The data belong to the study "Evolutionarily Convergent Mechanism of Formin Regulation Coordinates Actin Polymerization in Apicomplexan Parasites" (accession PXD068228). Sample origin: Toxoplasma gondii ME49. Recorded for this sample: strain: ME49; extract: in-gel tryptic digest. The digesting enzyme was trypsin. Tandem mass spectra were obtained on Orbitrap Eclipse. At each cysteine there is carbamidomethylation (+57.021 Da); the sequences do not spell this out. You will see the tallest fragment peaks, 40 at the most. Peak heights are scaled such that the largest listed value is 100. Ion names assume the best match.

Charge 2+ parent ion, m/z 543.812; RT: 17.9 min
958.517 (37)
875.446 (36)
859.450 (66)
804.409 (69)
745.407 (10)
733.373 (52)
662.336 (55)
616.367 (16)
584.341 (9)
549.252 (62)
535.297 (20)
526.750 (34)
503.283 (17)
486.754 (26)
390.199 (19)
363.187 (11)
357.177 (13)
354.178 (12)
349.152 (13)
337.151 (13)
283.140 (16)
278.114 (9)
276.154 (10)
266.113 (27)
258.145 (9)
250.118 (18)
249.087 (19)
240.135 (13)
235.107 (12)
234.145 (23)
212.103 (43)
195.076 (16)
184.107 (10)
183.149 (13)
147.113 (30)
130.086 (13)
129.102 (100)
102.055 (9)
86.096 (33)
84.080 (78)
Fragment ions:
mz,ion
129.10,y1-H2O
84.08,K-NH3 immonium
859.45,y7
958.52,y8
86.10,L/I immonium
147.11,y1
535.30,p-NH3^2
390.20,y3
503.28,y4
616.37,y5
130.09,y1-NH3
357.18,int. NEL
276.15,y2
745.41,y6
102.06,E immonium
258.15,y2-H2O
584.34,b5
Peptide call: KVNELLNEK
Chance of being right: 0.99
Elemental formula: C47H83N13O16
Matched intensity: 45%
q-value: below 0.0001
Source protein: DNA-directed RNA polymerase subunit (POLR2A, S8EXC5)
Position in protein: 1015-1023
Probably mixed in: NPAAAIGEESK, charge 2, m/z 543.77; its peaks: b2 212.10, y2 234.15, b3 283.14, b4 354.18, y3 363.19, y5 549.25, y6 662.34, y7 733.37, y8 804.41, y9 875.45